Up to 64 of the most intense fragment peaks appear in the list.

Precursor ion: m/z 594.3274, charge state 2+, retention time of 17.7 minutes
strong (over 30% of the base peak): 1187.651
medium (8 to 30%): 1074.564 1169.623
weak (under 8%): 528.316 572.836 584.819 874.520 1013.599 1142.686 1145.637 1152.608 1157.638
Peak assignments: 874.520 (y8), 1187.651 (precursor)
Suggested sequence: SPEKAGRRSSL
Reliability: 0.60
Neutral mass: 1186.640 Da

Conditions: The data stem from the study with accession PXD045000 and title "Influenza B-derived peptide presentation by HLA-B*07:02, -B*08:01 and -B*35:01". Sampled organism(s): Homo sapiens. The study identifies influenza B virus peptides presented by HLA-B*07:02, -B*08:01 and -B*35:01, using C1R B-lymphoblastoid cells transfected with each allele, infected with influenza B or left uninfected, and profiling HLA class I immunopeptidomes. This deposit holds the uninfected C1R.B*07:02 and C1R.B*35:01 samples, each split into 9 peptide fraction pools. Experimental condition: strain: C1R.B*07:02; material: B-lymphoblastoid cells; genotype: transfected with HLA-B*07:02; treatment: uninfected; extract: HLA class I peptides immunopurified with W6/32 antibody; fraction: pool 6. Enzyme: none (no digestion step). Instrument of acquisition: Q Exactive.